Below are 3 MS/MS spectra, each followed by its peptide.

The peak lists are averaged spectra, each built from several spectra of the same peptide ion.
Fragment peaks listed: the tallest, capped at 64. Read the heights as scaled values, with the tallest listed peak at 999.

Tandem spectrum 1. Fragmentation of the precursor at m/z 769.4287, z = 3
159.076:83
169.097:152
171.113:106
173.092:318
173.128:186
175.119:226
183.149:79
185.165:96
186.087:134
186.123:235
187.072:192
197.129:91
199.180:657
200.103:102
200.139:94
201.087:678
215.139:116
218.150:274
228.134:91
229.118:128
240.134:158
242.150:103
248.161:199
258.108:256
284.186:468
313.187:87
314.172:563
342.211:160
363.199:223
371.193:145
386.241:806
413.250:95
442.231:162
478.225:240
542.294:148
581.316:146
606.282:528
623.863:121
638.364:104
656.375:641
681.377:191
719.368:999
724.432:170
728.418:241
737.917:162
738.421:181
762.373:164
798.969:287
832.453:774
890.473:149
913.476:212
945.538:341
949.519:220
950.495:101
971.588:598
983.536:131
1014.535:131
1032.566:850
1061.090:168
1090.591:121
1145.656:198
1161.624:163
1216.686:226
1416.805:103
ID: GKGVAEGYKSLAISLILQDTSR, almost certain, 99%
Modifications: none; Taxon: Escherichia coli; Order taken from the database: G1-K2, G3-V4, G7-Y8, S10-L11, T20-S21
Peak labels: int. EG-CO 159.076, b2-NH3 169.097, int. VA 171.113, int. AE-CO 173.092, y1 175.119, b2 186.123, int. EG 187.072, int. AE 201.087, int. GVA 228.134, int. LQ 242.150, int. AEG 258.108, b4 342.211, y3 363.199, b5 413.250, y4 478.225, b6 542.294, b12(2+) 581.316, y5 606.282, b14(2+) 681.377, y6 719.368, b15(2+) 737.917, b15(2+) iso1 738.421, b8 762.373, y7 832.453, b9 890.473, y8 945.538, y9 1032.566, y20(2+) 1061.090, b11 1090.591, y10 1145.656, b12 1161.624, y11 1216.686, y13 1416.805

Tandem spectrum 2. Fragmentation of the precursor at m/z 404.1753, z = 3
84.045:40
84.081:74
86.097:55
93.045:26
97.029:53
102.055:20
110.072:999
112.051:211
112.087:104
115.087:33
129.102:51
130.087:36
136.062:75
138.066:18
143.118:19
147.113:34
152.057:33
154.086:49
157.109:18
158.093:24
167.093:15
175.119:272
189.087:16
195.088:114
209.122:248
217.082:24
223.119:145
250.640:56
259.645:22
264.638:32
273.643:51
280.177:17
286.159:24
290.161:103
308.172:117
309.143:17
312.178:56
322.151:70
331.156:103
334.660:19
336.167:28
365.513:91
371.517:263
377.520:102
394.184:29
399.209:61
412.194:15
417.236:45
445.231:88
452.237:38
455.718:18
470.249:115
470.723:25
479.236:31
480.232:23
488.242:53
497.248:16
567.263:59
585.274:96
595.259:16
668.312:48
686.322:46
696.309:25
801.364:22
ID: HGLHT[+79.9663]DASHR, almost certain, 99%
Modifications: phosphorylation on T5; Taxon: Escherichia coli; Order taken from the database: H1-G2
Peak labels: Imm-L/I 86.097, Imm-H 110.072, Imm-R-NH3 112.087, y1-H2O 157.109, y1-NH3 158.093, a2 167.093, y1 175.119, b2 195.088, b4(2+) 223.119, b5-H3PO4(2+) 264.638, a3 280.177, b3-H2O 290.161, b3 308.172, y2 312.178, b6-H3PO4(2+) 322.151, y6-H3PO4(2+) 334.660, prec-H3PO4(3+) 371.517, y3 399.209, a4 417.236, b4 445.231, y4-H2O 452.237, y4 470.249, y9-H3PO4(2+) 488.242, y5-H2O 567.263, y5 585.274, y6-H3PO4 668.312, b8-H3PO4 801.364

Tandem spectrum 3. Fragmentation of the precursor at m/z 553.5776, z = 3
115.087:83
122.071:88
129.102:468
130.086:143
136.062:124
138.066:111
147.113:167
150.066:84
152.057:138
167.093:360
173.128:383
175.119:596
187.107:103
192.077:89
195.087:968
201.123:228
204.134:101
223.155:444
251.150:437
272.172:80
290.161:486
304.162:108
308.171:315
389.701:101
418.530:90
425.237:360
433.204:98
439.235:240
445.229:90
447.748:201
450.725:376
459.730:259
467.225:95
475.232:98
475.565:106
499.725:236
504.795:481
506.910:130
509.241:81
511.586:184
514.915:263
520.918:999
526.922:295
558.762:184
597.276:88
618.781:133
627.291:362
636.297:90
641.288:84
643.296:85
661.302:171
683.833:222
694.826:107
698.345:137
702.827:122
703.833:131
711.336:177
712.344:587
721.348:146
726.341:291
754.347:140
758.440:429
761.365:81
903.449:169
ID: HGLHTDAS[+79.9663]HRYER, highly likely, 95%; or HGLHT[+79.9663]DASHRYER, less likely, 5%
Modifications: phosphorylation on S8; Taxon: Escherichia coli; Order taken from the database: H1-G2, T5-D6, A7-R10
Peak labels (first sequence): a2 167.093, y1 175.119, b2 195.087, int. LH-CO 223.155, int. LH 251.150, b3-H2O 290.161, y2 304.162, b3 308.171, b4 445.229, y7-H3PO4(2+) 450.725, y3 467.225, prec-H3PO4(3+) 520.918, y9-H3PO4(2+) 558.762, y10-H3PO4(2+) 627.291, b6-H2O 643.296, b6 661.302, y11-H3PO4(2+) 683.833, y12-H3PO4(2+) 712.344

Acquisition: Sampled organism(s): Escherichia coli. Peptide fragmentation: HCD.